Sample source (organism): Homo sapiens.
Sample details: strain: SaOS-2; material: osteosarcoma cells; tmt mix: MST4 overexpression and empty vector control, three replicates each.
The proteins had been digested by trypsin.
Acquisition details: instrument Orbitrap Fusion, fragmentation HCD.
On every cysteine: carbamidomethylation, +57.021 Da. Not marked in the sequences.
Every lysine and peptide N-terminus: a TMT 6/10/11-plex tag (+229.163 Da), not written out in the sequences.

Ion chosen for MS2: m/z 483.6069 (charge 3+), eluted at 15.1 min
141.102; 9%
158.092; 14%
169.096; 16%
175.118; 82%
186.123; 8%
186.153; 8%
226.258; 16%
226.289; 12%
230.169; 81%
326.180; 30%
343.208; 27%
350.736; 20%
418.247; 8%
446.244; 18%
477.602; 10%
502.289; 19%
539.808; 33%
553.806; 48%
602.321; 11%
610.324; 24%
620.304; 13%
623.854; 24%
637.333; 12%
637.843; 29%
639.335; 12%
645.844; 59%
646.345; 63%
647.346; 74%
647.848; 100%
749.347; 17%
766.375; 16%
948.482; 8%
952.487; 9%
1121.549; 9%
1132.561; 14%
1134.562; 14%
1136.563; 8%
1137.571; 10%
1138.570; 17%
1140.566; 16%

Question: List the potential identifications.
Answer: SESSEKPAR
Reliability: very high

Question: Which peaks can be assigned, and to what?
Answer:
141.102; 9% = ?
158.092; 14% = y1-NH3
169.096; 16% = ?
175.118; 82% = y1
186.123; 8% = ?
186.153; 8% = ?
226.258; 16% = ?
226.289; 12% = ?
230.169; 81% = cleaved tag
326.180; 30% = y3-NH3
343.208; 27% = y3
350.736; 20% = y4(2+)
418.247; 8% = a2
446.244; 18% = b2
477.602; 10% = precursor-H2O(3+)
502.289; 19% = y7(2+)
539.808; 33% = ?
553.806; 48% = b6(2+)
602.321; 11% = ?
610.324; 24% = ?
620.304; 13% = b4
623.854; 24% = ?
637.333; 12% = ?
637.843; 29% = b8(2+)
639.335; 12% = ?
645.844; 59% = ?
646.345; 63% = ?
647.346; 74% = ?
647.848; 100% = ?
749.347; 17% = b5
766.375; 16% = ?
948.482; 8% = ?
952.487; 9% = ?
1121.549; 9% = ?
1132.561; 14% = ?
1134.562; 14% = ?
1136.563; 8% = ?
1137.571; 10% = ?
1138.570; 17% = ?
1140.566; 16% = ?

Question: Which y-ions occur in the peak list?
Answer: y1, y3, y4 and y7.

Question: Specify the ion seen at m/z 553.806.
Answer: Ion: b6(2+). m/z: 553.806. Corresponds to the first 6 residues (SESSEK), charge 2+.